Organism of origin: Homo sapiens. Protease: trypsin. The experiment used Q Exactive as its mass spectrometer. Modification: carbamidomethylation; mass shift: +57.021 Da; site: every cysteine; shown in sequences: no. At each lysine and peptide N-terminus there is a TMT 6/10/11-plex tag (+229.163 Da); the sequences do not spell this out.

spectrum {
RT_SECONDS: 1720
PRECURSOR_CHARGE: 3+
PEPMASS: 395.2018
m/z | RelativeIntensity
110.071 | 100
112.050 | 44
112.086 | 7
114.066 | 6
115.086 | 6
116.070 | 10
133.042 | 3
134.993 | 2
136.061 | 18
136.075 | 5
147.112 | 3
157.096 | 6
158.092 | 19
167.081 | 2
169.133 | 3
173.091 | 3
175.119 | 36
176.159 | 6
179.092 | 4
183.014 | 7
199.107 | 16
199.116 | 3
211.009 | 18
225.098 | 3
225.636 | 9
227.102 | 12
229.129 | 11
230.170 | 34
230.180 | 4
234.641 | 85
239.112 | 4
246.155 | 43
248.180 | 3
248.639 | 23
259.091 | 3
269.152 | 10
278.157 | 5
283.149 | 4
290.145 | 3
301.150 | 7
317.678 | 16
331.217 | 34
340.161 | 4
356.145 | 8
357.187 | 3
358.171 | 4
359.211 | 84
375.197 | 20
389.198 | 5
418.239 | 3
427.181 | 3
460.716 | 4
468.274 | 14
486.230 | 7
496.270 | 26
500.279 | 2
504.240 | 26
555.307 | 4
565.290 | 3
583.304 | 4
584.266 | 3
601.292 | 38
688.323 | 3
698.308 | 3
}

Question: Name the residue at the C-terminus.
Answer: Arginine (R).

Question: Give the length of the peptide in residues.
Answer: The peptide is 8 residues long.

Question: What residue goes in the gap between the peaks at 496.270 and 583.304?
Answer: Spacing 87.034 -> serine (S), residue mass 87.032.

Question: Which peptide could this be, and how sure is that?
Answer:
- EHSPEEAR | high, 99%

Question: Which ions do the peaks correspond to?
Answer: 110.071 [immonium H], 112.086 [immonium R-NH3], 158.092 [y1-NH3], 175.119 [y1], 199.107 [int PE-CO], 225.098 [int HS], 227.102 [int PE], 229.129 [y2-NH3], 230.170 [tag ion], 246.155 [y2], 248.639 [b2++], 259.091 [int EE], 283.149 [b3-H2O++], 301.150 [y5++], 331.217 [a1], 356.145 [int PEE], 357.187 [y3-H2O], 358.171 [y3-NH3], 359.211 [b1], 375.197 [y3], 389.198 [parent-H2O+++], 427.181 [int PEEA], 460.716 [b6-H2O++], 468.274 [a2], 486.230 [y4-H2O], 496.270 [b2], 504.240 [y4], 555.307 [a3], 565.290 [b3-H2O], 583.304 [b3], 584.266 [y5-NH3], 601.292 [y5], 688.323 [y6]

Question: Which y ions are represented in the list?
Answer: y1, y2, y3, y4, y5 and y6.

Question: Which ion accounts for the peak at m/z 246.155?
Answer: That's y2 at m/z 246.155, in other words the last 2 residues (AR), charge 1+.

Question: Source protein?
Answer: AP-5 complex subunit beta-1 (AP5B1, Q2VPB7), residues 258 to 265.